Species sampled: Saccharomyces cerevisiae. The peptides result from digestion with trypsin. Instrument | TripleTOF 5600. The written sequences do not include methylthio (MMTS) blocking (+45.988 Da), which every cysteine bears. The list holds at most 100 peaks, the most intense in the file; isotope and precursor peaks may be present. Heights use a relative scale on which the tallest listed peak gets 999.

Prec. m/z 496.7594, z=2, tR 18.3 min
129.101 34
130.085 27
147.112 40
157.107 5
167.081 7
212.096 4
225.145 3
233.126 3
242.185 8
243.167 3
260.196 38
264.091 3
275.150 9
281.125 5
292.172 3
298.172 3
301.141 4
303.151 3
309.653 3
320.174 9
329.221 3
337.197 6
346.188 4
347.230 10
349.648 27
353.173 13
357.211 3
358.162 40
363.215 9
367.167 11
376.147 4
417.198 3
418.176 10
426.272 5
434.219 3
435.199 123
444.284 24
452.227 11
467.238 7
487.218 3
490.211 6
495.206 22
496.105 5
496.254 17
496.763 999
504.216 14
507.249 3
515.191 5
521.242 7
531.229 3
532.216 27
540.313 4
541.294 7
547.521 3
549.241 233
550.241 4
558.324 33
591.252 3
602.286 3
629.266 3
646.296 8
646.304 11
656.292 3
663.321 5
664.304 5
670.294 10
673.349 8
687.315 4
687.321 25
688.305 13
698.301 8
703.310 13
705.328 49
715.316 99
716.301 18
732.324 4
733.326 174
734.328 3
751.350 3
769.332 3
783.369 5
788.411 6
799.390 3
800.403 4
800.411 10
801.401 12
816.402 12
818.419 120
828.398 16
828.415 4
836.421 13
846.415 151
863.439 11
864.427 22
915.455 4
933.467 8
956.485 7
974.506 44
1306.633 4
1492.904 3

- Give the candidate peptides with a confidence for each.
  RYDNPSLK (confidence 99%)

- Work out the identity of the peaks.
  129.101 is y1-18; 130.085 is y1-17; 147.112 is y1; 242.185 is y2-18; 243.167 is y2-17; 260.196 is y2; 292.172 is a2; 303.151 is b2-17; 320.174 is b2; 329.221 is y3-18; 347.230 is y3; 358.162 is b6-18^2+; 367.167 is b6^2+; 418.176 is b3-17; 426.272 is y4-18; 435.199 is b3; 444.284 is y4; 496.763 is parent^2+; 531.229 is b4-18; 532.216 is b4-17; 540.313 is y5-18; 541.294 is y5-17; 549.241 is b4; 550.241 is b4 isotope; 558.324 is y5; 629.266 is b5-17; 646.296 is b5; 673.349 is y6; 705.328 is a6; 715.316 is b6-18; 716.301 is b6-17; 733.326 is b6; 734.328 is b6 isotope; 818.419 is y7-18; 828.398 is b7-18; 836.421 is y7; 846.415 is b7